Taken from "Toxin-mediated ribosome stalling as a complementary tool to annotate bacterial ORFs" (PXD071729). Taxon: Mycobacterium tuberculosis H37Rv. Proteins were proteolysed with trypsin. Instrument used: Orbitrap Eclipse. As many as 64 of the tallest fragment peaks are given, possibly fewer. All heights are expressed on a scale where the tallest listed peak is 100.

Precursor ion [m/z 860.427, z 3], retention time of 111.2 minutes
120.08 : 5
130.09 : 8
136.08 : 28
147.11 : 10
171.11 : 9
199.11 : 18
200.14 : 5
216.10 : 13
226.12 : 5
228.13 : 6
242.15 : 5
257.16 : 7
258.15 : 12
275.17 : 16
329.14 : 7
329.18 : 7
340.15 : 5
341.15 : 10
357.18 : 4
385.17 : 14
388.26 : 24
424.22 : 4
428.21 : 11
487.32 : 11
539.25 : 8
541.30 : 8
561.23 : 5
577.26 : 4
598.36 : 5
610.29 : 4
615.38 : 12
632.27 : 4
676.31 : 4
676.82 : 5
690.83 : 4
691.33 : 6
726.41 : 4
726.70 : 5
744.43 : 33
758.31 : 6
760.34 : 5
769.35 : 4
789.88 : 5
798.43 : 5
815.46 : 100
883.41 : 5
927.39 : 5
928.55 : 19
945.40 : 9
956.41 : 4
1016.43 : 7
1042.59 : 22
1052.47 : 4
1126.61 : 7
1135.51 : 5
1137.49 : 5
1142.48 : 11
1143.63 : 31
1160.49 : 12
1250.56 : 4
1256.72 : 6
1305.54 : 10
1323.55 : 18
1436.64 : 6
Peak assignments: y7 (815.46), y6 (744.43), y10 (1143.63), immonium Y (136.08), y3 (388.26), y9 (1042.59), y8 (928.55), internal-PT (199.11), b13 (1323.55), y2 (275.17), b4 (385.17), internal-TN (216.10), b12 (1160.49), y2-NH3 (258.15), y5 (615.38), b12-H2O (1142.48), y4 (487.32), internal-NIAE (428.21), internal-PQD (341.15), y1 (147.11), b13-H2O (1305.54), b9 (945.40), internal-PT-CO (171.11), internal-PTPQD (539.25), y1-NH3 (130.09), b10 (1016.43), internal-ITN (329.18), y2-H2O (257.16), internal-AEQ (329.14), y10-NH3 (1126.61), y11 (1256.72), b14 (1436.64), internal-NI (228.13), y7-NH3 (798.43), internal-LQ (242.15), internal-NI-CO (200.14), internal-PQ (226.12), y5-NH3 (598.36), b9-H2O (927.39), internal-PQDGY (561.23), y6-H2O (726.41), internal-PQDGYA (632.27), a4 (357.18), b6 (610.29), internal-PTPQ (424.22)
ID: GEPTPQDGYAGSYITNIAEQVLQK
ID confidence: almost certain, 99%
Other contenders: n/a
Modifications: none | Intensity explained: 86% | Cleavages seen: 16 of 23 | From protein: Arginine--tRNA ligase (argS, P9WFW5) | Precursor neutral mass: 2578.259 Da | Stretches of unproven order: G1-T4, P5-Q6, D7-Y9, G11-S12